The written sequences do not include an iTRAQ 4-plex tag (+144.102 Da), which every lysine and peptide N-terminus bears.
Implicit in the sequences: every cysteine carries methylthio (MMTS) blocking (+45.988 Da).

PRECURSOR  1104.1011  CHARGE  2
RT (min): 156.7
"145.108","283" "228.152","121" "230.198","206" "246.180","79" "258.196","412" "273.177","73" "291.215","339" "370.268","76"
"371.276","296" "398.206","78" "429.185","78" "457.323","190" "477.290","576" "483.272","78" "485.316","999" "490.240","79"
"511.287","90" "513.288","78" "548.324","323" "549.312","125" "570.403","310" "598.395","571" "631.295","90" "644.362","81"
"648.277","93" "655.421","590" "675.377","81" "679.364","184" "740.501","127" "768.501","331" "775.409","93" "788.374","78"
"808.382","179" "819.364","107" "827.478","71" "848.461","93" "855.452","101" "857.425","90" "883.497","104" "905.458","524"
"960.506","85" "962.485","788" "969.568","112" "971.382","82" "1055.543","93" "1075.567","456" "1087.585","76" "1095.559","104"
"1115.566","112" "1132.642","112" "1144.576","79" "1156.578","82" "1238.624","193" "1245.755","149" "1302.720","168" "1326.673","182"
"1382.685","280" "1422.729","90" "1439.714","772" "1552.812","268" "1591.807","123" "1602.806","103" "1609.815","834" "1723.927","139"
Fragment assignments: {"145.108": "whole tag", "230.198": "a1", "258.196": "b1", "291.215": "y1", "371.276": "b2", "457.323": "a3", "477.290": "y2", "485.316": "b3", "548.324": "y3", "570.403": "a4", "598.395": "b4", "655.421": "b5", "679.364": "y4", "768.501": "b6", "905.458": "y6", "962.485": "y7", "969.568": "b9", "1075.567": "y8", "1132.642": "b10", "1238.624": "y9", "1245.755": "b11", "1382.685": "y11", "1439.714": "y12", "1552.812": "y13", "1591.807": "y14-18", "1609.815": "y14"}
Best match: IINIGIGGSYLGPEMAWK
Chance of being right: 0.99
Mods: only the fixed ones; Chemical formula: C97[13C]6H163N23[15N]2O26S; Calculated mass: 2206.2064 Da; Error: -8.5 ppm; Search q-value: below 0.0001; Protein: Glucose-6-phosphate isomerase (pgi, A0A179BHJ2); Residues: 149-166; Taxon: Acidithiobacillus ferrooxidans; Observed mass: 2206.188 Da; Residues whose order the peaks leave open: G8-S9, P13-E14

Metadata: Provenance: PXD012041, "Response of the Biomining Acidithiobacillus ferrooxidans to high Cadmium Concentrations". Source species: Acidithiobacillus ferrooxidans ATCC 53993. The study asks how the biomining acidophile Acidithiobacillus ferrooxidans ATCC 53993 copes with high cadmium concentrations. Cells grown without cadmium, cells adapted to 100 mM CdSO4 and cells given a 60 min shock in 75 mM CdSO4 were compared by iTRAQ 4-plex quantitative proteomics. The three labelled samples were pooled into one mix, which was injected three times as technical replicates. Experimental condition: strain: ATCC 53993; material: cells; itraq mix: control (114), adapted to 100 mM CdSO4 (115), 60 min shock in 75 mM CdSO4 (116). Protein cleavage by trypsin. Analysis was carried out on TripleTOF 5600.